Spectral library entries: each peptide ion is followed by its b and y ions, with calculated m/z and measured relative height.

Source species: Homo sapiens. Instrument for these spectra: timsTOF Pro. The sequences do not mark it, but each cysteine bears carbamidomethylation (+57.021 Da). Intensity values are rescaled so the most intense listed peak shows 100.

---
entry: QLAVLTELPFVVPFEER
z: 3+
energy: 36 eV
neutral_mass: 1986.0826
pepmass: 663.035
x: [304.162,339.166,525.340,580.273,626.387,677.325,755.430,776.394,868.514,875.462,1022.531,1119.583]
relInt: [5.1,64.1,44.9,37.6,64.1,100.0,33.7,70.2,18.0,50.6,37.6,40.5]
assignment: ["y2","y5²⁺","b5","y4","b6","y5","b7","y6","b8","y7","y8","y9"]

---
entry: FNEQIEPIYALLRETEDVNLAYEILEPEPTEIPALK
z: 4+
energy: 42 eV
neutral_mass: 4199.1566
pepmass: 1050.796
x: [391.161,428.287,519.220,541.371,612.330,771.461,794.430,858.951,868.514,1070.083,1094.609,1134.547,1194.608,1223.652,1376.179,1449.820]
relInt: [49.3,53.4,41.8,69.9,74.0,37.7,71.9,72.6,54.1,39.7,100.0,54.8,61.6,43.1,38.4,65.8]
assignment: ["b3","y4","b4","y5","y11²⁺","y7","b13²⁺","b14²⁺","y8","y19²⁺","y10","b9","b20²⁺","y11","b23²⁺","y13"]

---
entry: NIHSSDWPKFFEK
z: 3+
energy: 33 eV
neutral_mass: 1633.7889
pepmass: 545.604
x: [365.193,452.225,570.292,635.809,698.387,795.440,840.363,981.519]
relInt: [100.0,42.4,67.2,80.0,51.2,31.2,50.4,36.0]
assignment: ["b3","b4","y4","y10²⁺","y5","y6","b7","y7"]

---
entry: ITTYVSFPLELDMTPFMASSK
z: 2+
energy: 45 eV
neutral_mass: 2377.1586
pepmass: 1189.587
x: [479.250,578.318,665.350,767.376,812.419,868.423,999.464,1114.491,1151.598,1227.575,1264.682,1356.617,1469.701,1566.754,1611.797]
relInt: [64.1,100.0,45.9,7.1,98.2,37.6,38.2,15.9,28.8,31.8,28.2,37.6,37.1,19.4,35.3]
assignment: ["b4","b5","b6","y7","b7","y8","y9","y10","b10","y11","b11","y12","y13","y14","b14"]

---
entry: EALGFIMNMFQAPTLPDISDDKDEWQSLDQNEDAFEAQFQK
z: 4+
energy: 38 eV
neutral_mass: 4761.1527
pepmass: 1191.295
x: [314.171,371.193,422.240,518.261,542.259,550.298,621.336,631.345,727.831,750.378,762.385,785.344,876.428,885.402,897.446,968.484,1007.469,1083.510,1212.553,1282.596,1326.596,1340.120,1353.633,1387.097,1454.655,1569.682]
relInt: [45.5,40.6,67.5,66.7,100.0,48.8,39.0,40.6,70.8,82.1,8.9,47.1,29.3,94.3,28.5,39.8,42.3,40.6,38.2,24.4,32.5,34.2,45.5,8.9,68.3,39.0]
assignment: ["b3","b4","y3","b5","y9²⁺","y4","y5","b6","y12²⁺","y6","b7","y13²⁺","b8","y15²⁺","y7","y8","b9","y9","y10","b11","y11","b24²⁺","b12","y23²⁺","y12","y13"]

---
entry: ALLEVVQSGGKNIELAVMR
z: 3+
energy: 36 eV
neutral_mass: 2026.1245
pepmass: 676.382
x: [405.228,427.255,526.324,589.349,637.848,718.392,751.411,800.946,831.476,865.467,922.009,945.519,1187.656,1274.688,1402.747]
relInt: [100.0,62.0,28.0,42.7,54.0,47.3,96.7,49.3,28.7,89.4,62.6,76.0,26.7,62.0,59.3]
assignment: ["y3","b4","b5","y5","y12²⁺","y6","y14²⁺","y15²⁺","y7","y16²⁺","y17²⁺","y8","y11","y12","y13"]

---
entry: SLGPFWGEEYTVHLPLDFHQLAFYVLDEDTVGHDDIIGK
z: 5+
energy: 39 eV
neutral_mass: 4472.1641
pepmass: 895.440
x: [355.198,502.266,527.780,660.356,752.349,854.437,1060.531]
relInt: [87.4,100.0,91.3,65.0,97.1,48.5,66.0]
assignment: ["b4","b5","y10²⁺","y6","b13²⁺","y8","y19²⁺"]

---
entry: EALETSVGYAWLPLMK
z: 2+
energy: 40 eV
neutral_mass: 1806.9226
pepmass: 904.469
x: [391.237,443.214,488.290,601.374,730.362,787.453,858.491,1021.554,1078.575,1177.644,1264.676,1320.647]
relInt: [49.6,64.4,59.1,100.0,53.0,57.4,52.2,78.3,21.7,36.5,72.2,39.1]
assignment: ["y3","b4","y4","y5","b7","y6","y7","y8","y9","y10","y11","b12"]

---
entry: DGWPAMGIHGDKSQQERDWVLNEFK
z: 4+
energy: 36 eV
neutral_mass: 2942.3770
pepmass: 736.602
x: [294.181,359.135,423.224,468.253,537.267,603.817,650.351,658.265,749.419,796.397,839.913,903.960,935.499,961.474,989.984,1050.526,1058.514,1115.056,1137.478,1143.567,1147.524,1209.087,1244.605,1678.818]
relInt: [92.0,100.0,66.7,58.0,66.7,74.6,54.8,69.8,37.3,49.2,51.6,66.7,84.9,97.6,69.0,71.4,62.7,7.1,46.0,97.6,89.7,32.5,69.0,38.1]
assignment: ["y2","b3","y3","y7²⁺","y4","y9²⁺","y5","b6","y6","y12²⁺","y13²⁺","y14²⁺","y7","y15²⁺","y16²⁺","y8","y17²⁺","y18²⁺","b11","y19²⁺","b20²⁺","y20²⁺","y21²⁺","y13"]

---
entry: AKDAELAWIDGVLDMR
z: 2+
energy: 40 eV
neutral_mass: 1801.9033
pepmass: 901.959
x: [306.159,628.330,633.339,690.360,699.367,805.387,918.471,1104.551,1175.588,1603.778]
relInt: [82.8,28.0,100.0,48.4,70.9,93.6,25.8,10.8,41.9,9.7]
assignment: ["y2","b6","y5","y6","b7","y7","y8","y9","y10","y14"]

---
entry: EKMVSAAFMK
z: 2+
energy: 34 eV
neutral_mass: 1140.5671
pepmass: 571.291
x: [258.145,278.153,389.185,488.254,496.259,567.296,654.328,753.396,884.437]
relInt: [93.9,77.8,91.9,58.6,100.0,77.8,86.9,98.0,45.5]
assignment: ["b2","y2","b3","b4","y4","y5","y6","y7","y8"]

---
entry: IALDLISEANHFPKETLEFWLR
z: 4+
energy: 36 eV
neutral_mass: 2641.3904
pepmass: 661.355
x: [413.239,474.282,526.324,621.351,659.861,801.925,858.946,894.465,958.986,964.525,1002.502,1059.044,1093.568,1115.586,1318.715,1602.843]
relInt: [64.8,52.2,72.1,37.8,57.7,94.6,52.2,52.2,100.0,33.3,91.0,83.8,55.9,35.1,57.7,35.1]
assignment: ["b4","y3","b5","y4","y10²⁺","y12²⁺","y13²⁺","y14²⁺","y15²⁺","y7","y16²⁺","y17²⁺","y8","y18²⁺","y10","y12"]

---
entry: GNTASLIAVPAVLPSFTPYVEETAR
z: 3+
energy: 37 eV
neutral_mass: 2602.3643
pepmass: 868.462
x: [482.740,544.273,605.289,657.357,698.841,704.357,728.394,755.383,827.462,840.436,867.421,888.962,938.496,964.473,974.015,1065.521,1094.620,1130.615,1207.704,1396.674]
relInt: [93.7,51.8,60.9,29.1,67.3,69.1,46.4,81.8,80.9,75.5,68.2,100.0,28.2,21.8,57.3,18.2,70.0,54.5,38.2,83.6]
assignment: ["y8²⁺","b6","y5","b7","y12²⁺","y6","b8","y13²⁺","b9","y15²⁺","y7","y16²⁺","y17²⁺","y8","y18²⁺","y9","b12","y21²⁺","b13","y12"]

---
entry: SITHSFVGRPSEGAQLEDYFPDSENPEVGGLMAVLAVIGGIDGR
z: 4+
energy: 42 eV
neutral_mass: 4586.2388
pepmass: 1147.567
x: [347.167,460.251,517.273,574.294,649.828,687.378,786.447,857.484,970.568,1069.636,1111.529,1140.674]
relInt: [100.0,86.4,70.5,56.8,100.0,78.4,96.6,81.8,90.9,53.4,72.7,89.8]
assignment: ["y3","y4","y5","y6","b12²⁺","y7","y8","y9","y10","y11","b20²⁺","y12"]